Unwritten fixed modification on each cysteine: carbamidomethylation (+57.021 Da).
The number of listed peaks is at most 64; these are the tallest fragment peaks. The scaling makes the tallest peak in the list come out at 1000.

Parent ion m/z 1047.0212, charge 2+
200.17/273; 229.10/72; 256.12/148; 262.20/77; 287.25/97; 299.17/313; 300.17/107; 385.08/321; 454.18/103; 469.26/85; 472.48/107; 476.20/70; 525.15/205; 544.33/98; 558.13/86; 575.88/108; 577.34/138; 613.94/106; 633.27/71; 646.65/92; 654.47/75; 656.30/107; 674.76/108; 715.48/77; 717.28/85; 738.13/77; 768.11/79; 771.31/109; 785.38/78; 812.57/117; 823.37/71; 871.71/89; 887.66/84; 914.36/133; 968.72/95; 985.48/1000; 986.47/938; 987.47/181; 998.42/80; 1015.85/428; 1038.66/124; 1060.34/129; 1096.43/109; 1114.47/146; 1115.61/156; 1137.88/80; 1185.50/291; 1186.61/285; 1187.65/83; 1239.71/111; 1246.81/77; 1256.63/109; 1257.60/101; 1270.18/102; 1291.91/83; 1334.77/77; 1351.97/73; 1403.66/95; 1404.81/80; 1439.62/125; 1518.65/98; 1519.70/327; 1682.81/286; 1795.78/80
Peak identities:
  717.28 y6
  985.48 y9 +PGN
  1114.47 y10 +E
  1185.50 y11 +A
  1256.63 y12 +A
  1403.66 y13 +F
  1518.65 y14 +D
  200.17 b2 +AQ
  299.17 b3 +V
  256.12 y2-H2O
  558.13 b5-NH3 or y10++
  1257.60 y12 M+1
  1404.81 y13 M+1
ID: AQVLYDFAAEPGNNELSVR (99%)
Modified residues: none | Chemical formula: C92H141N25O31 | Precursor error: +2.5 ppm | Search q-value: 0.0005 | Measured neutral mass: 2092.028 Da

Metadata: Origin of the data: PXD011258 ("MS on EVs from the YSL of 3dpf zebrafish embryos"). Organism: Danio rerio. Conditions of this sample: material: extracellular vesicles. Protein digestion was performed with trypsin. The spectra come from LTQ Orbitrap, and fragmentation was by HCD. Fragment m/z values are accurate only to about 0.5.